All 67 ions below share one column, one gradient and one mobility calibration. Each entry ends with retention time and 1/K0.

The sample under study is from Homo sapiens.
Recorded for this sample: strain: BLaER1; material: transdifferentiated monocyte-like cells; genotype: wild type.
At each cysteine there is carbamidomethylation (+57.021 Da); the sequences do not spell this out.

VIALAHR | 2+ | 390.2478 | 25.5 min | 0.774
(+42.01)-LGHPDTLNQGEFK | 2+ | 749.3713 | 37.5 min | 1.003
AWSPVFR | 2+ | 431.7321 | 45.2 min | 0.777
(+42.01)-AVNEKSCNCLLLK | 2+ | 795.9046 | 44.0 min | 1.029
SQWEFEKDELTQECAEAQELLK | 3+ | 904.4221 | 79.8 min | 0.989
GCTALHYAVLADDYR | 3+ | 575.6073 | 51.4 min | 0.779
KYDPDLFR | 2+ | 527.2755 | 54.1 min | 0.859
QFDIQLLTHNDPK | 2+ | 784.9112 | 59.5 min | 1.063
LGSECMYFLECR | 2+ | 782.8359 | 66.2 min | 1.005
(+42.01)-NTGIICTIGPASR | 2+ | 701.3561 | 60.3 min | 0.968
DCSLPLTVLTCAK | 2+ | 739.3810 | 74.4 min | 1.000
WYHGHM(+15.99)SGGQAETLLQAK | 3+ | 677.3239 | 28.3 min | 0.864
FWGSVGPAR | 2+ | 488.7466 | 37.8 min | 0.803
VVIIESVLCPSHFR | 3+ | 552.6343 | 70.5 min | 0.815
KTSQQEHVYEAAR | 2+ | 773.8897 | 6.2 min | 1.003
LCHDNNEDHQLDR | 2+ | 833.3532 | 6.7 min | 1.020
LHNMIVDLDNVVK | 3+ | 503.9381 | 66.2 min | 0.713
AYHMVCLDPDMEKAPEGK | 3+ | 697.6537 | 42.6 min | 0.949
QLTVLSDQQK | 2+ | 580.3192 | 24.3 min | 0.895
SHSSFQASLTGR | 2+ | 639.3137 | 17.0 min | 0.913
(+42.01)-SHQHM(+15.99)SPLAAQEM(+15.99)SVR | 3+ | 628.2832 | 37.2 min | 0.822
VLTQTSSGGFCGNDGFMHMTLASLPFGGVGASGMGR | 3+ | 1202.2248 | 87.7 min | 1.096
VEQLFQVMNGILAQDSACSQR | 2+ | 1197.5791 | 87.5 min | 1.266
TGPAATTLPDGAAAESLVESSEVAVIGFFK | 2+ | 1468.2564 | 95.2 min | 1.425
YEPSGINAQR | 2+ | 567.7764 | 14.0 min | 0.875
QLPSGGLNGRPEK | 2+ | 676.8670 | 13.5 min | 0.985
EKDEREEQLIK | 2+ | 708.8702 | 8.7 min | 0.989
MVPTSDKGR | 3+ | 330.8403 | 3.0 min | 0.663
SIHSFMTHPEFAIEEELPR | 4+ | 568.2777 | 71.4 min | 0.850
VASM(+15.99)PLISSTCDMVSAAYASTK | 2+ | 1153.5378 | 74.8 min | 1.249
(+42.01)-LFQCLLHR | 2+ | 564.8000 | 75.2 min | 0.877
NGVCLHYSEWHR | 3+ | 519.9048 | 28.8 min | 0.774
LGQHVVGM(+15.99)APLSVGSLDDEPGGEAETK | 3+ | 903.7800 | 55.8 min | 0.991
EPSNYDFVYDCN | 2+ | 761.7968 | 59.1 min | 0.973
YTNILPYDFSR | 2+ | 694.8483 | 69.3 min | 0.950
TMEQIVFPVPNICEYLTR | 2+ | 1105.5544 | 90.2 min | 1.234
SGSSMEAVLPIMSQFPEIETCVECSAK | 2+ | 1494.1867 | 90.3 min | 1.402
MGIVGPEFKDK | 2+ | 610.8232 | 33.3 min | 0.935
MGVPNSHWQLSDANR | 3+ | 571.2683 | 41.9 min | 0.789
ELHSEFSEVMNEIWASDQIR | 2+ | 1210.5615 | 87.0 min | 1.271
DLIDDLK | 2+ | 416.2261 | 62.8 min | 0.751
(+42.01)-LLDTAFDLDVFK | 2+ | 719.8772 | 93.9 min | 1.032
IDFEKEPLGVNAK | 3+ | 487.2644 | 43.1 min | 0.809
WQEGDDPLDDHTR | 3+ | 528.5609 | 31.2 min | 0.803
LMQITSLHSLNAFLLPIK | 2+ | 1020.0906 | 87.0 min | 1.273
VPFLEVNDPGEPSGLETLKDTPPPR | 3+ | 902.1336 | 73.5 min | 1.111
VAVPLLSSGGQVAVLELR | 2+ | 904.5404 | 85.2 min | 1.119
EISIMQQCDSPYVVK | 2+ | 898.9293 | 60.1 min | 1.093
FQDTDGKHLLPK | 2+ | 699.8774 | 23.1 min | 0.997
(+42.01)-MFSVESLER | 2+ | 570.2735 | 81.5 min | 0.883
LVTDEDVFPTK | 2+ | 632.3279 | 48.3 min | 0.929
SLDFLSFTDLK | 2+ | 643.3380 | 86.1 min | 0.948
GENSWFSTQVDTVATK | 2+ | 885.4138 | 65.8 min | 1.042
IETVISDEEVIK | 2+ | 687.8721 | 53.0 min | 0.987
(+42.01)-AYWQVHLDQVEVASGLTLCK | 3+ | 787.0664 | 84.0 min | 1.011
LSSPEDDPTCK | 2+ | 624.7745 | 11.5 min | 0.876
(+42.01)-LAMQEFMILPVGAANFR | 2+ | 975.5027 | 93.2 min | 1.144
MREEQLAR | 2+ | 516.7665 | 7.2 min | 0.843
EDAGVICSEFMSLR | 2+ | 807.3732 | 75.4 min | 1.039
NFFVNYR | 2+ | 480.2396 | 45.8 min | 0.822
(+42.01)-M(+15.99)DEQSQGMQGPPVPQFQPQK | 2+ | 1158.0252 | 64.8 min | 1.215
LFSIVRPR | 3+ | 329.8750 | 34.4 min | 0.705
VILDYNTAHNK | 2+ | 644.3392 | 18.7 min | 0.971
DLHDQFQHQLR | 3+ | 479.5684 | 25.0 min | 0.761
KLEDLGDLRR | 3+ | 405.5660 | 22.7 min | 0.735
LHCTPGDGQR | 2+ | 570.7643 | 2.8 min | 0.862
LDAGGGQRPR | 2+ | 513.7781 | 4.5 min | 0.836